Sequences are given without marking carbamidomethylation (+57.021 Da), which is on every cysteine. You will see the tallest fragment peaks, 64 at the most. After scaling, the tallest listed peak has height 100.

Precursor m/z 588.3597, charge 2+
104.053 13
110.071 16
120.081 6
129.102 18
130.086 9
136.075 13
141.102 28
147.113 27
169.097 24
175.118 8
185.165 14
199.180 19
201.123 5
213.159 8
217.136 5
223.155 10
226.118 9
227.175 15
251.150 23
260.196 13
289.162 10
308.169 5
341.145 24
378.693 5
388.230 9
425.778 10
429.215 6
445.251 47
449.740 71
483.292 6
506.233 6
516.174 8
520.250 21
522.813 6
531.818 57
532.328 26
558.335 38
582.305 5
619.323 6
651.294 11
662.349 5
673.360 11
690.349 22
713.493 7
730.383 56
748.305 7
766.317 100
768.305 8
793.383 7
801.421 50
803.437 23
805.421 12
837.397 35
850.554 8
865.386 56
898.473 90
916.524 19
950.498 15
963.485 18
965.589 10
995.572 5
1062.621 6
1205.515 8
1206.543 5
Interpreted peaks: 147.113 y1+; 260.196 y2+; 713.493 y6+; 850.554 y7+; 425.778 y7++; 965.589 y8+; 483.292 y8++; 1062.621 y9+; 531.818 y9++; 690.349 b6+; 803.437 b7+; 916.524 b8+; 129.102 y1-H2O+; 130.086 y1-NH3+; 522.813 y9-H2O++; 110.071 imm H
Possible sequences:
#1 LPDHNLLLIK - very strong
Calculated monoisotopic mass: 1174.7074 Da
Error: -2.2 ppm
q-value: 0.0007
Protein match: Large ribosomal subunit protein uL3 (rplC, A0A139L2X3)
Specificity: one end was not made by the enzyme
Order not shown by the fragments: N5-L6

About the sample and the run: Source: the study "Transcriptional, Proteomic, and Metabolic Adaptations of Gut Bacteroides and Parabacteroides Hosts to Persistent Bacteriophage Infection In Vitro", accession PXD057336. Digest: trypsin. Data were collected with HCD fragmentation on Orbitrap Exploris 480.